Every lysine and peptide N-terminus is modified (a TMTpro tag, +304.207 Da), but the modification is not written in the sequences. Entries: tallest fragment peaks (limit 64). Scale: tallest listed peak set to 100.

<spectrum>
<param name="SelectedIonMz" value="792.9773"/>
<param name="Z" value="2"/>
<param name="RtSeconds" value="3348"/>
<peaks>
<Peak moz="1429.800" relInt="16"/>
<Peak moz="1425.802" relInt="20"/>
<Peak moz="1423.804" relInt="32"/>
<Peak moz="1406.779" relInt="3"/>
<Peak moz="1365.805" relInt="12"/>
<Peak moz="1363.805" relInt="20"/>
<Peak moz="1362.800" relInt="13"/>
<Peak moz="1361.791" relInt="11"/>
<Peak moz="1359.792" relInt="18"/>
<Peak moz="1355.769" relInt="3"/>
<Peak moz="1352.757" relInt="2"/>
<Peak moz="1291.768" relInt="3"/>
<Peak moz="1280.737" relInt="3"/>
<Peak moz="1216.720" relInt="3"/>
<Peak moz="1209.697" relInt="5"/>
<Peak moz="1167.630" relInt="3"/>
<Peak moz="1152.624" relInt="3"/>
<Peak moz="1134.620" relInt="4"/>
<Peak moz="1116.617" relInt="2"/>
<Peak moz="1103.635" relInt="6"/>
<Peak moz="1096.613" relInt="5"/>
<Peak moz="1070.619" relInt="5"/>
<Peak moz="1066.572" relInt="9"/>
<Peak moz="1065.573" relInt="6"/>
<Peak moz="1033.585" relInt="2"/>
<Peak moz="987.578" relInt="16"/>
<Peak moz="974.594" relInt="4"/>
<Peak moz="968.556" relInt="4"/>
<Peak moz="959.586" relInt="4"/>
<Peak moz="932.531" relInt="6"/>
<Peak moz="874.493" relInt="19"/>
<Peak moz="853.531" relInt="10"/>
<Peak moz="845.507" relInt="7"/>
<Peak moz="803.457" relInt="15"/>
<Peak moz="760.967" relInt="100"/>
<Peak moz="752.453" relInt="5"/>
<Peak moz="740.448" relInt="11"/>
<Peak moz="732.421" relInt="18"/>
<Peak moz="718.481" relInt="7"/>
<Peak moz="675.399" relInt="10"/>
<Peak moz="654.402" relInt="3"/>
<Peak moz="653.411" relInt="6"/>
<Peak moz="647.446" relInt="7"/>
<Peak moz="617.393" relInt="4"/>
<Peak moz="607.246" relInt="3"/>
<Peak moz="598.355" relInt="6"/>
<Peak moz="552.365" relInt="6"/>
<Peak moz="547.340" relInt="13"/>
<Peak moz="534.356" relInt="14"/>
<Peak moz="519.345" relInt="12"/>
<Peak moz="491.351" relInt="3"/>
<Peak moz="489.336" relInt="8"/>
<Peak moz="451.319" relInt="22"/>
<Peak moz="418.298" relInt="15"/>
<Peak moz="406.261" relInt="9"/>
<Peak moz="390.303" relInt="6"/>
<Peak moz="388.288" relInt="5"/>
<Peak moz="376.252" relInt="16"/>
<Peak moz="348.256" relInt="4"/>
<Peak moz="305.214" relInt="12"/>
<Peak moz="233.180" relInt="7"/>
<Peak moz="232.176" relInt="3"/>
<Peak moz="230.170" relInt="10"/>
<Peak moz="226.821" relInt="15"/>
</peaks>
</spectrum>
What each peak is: intact tag at 305.214, a1 at 348.256, b1 at 376.252, y1 at 451.319, b2 at 489.336, y2-H2O at 534.356, y2 at 552.365, b3 at 617.393, y3 at 653.411, b4 at 732.421, y4 at 740.448, b5 at 845.507, y5 at 853.531, b6 at 932.531, y6 at 968.556, b7 at 1033.585, y7 at 1096.613, b8-H2O at 1116.617, b8 at 1134.620, y8 at 1209.697
Peptide matches:
1. AIQDISTTK (0.99)
Mods: only the fixed ones
Chemical formula: C57[13C]14H123N13[15N]4O22
Calculated monoisotopic mass: 1583.9380 Da
Mass error: +1.3 ppm
Matched intensity: 26%
Cleavages seen: 8 of 8
Measured neutral mass: 1583.940 Da
Order not fixed by the main ion series: none

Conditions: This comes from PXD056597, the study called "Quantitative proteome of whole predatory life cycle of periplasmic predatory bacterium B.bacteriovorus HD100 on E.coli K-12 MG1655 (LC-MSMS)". This one is from Bdellovibrio bacteriovorus HD100. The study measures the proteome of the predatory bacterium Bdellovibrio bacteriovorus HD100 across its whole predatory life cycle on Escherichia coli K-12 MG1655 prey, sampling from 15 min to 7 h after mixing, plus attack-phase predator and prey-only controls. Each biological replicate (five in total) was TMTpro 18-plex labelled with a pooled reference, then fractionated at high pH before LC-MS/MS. Recorded for this sample: strain: HD100 and K-12 MG1655; material: cell pellet; genotype: wild type; medium: Ca/HEPES buffer. Enzymatic digestion was performed using trypsin. The mass spectrometer used for acquisition was Orbitrap Fusion Lumos.